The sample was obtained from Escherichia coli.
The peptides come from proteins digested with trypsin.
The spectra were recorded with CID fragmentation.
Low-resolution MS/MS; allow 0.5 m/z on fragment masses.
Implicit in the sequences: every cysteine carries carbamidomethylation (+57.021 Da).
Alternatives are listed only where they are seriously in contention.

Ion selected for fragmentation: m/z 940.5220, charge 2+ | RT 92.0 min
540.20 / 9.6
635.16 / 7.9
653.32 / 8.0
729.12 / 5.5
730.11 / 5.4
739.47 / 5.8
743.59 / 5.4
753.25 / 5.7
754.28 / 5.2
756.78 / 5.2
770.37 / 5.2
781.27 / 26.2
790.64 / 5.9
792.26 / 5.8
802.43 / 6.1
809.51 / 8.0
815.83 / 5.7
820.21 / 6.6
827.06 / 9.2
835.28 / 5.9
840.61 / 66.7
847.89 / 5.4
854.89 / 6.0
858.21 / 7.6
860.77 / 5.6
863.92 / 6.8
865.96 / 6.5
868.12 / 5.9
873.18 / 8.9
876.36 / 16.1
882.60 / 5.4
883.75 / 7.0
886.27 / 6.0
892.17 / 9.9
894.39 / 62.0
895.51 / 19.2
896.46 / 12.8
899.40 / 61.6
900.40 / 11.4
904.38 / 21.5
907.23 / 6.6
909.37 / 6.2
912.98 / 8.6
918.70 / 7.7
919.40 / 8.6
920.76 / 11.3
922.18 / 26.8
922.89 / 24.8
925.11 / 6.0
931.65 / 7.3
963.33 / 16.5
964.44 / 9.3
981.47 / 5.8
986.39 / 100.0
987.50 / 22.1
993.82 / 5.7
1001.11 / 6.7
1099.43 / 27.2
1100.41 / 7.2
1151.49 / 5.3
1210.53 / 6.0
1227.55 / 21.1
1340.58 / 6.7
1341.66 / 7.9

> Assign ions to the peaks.
- y7, 802.43
- y8 +P, 899.40
- y9 +S, 986.39
- y10 +I, 1099.43
- y11 +Q, 1227.55
- y12 +L, 1340.58
- y15^2 +PEL, 840.61
- b5, 540.20
- b6 +L, 653.32
- b7 +Q, 781.27
- b8 +I, 894.39
- b9 +S, 981.47
- y11-NH3, 1210.53
- b8-H2O, 876.36
- a7, 753.25
- b8 isotope, 895.51
- y8 isotope, 900.40
- y9 isotope, 987.50
- y10 isotope, 1100.41

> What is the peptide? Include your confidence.
ISPELLQISPEVQDALK
Confidence: 99%
Other candidates: -

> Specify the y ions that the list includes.
y7, y8, y9, y10, y11, y12 and y15.

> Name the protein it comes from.
Pseudouridine-5'-phosphate glycosidase (psuG, P33025), residues 6 to 22.